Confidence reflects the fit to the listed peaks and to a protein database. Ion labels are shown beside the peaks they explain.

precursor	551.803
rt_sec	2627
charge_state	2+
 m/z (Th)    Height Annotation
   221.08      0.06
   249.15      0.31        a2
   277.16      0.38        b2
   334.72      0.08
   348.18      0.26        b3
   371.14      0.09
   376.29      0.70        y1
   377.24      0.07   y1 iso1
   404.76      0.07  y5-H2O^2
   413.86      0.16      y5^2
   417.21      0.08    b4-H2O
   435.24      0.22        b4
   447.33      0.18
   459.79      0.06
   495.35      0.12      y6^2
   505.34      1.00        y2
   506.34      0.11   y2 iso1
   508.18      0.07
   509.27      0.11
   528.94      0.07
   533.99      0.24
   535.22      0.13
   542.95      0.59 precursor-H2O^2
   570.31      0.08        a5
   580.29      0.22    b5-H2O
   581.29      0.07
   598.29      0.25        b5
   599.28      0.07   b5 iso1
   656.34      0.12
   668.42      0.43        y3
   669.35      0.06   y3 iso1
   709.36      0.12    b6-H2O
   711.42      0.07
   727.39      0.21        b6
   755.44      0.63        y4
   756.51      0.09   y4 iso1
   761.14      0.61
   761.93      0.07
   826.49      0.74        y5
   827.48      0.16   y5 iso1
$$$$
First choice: LYASYEK[+229.1629]
Probability correct: 0.99
Lower-ranked matches: none close
Mods: a TMT 6/10/11-plex tag on K7
Molecular formula: C49[13C]4H80N9[15N]O15
Theoretical neutral mass: 1101.5909 Da
Explained intensity: 78%
Protein match: Ribonucleoside-diphosphate reductase large subunit (RRM1, P23921)
Location: 370-376
Organism: Homo sapiens
Observed mass: 1101.591 Da

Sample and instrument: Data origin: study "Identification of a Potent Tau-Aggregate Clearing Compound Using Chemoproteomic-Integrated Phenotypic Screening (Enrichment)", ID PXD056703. The sample is from Homo sapiens. Sample conditions: strain: SH-SY5Y; material: cell lysate; extract: streptavidin enrichment of probe-labelled proteins. Cleavage enzyme: trypsin. Fragmentation by CID; spectra measured on Orbitrap Fusion Lumos. Low-resolution MS/MS; allow 0.5 m/z on fragment masses.